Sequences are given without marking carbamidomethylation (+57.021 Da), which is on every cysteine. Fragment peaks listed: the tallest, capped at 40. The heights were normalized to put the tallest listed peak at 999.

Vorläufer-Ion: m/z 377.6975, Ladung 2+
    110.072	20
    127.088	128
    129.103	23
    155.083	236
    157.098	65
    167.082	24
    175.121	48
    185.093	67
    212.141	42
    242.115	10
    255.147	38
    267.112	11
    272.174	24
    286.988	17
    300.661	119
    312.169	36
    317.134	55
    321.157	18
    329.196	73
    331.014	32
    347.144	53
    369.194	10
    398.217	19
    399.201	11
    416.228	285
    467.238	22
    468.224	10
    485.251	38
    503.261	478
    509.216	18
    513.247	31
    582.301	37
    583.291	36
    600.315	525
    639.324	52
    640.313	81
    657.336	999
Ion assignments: 127.088 = a2, 155.083 = b2, 157.098 = internal PS-CO, 167.082 = internal PS-H2O, 175.121 = y1, 185.093 = internal PS, 242.115 = internal GPS, 255.147 = y2-NH3, 272.174 = y2, 300.661 = y6++, 312.169 = y3-NH3, 321.157 = b4-H2O, 329.196 = y3, 398.217 = y4-H2O, 399.201 = y4-NH3, 416.228 = y4, 485.251 = y5-H2O, 503.261 = y5, 582.301 = y6-H2O, 583.291 = y6-NH3, 600.315 = y6, 639.324 = y7-H2O, 640.313 = y7-NH3, 657.336 = y7
Peptide: PGPSSGPR, 99%
Modifications: none
Chemical formula: C31H51N11O11
Theoretical neutral mass: 753.3770 Da
Bonds covered: 7 of 7
Source protein: Tectonic-1 (TCTN1, Q2MV58)
Residues: 60-67
Species: Homo sapiens
Observed mass: 753.380 Da
Order not shown by the fragments: none

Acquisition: This one is from Homo sapiens. Fragmentation was carried out by HCD.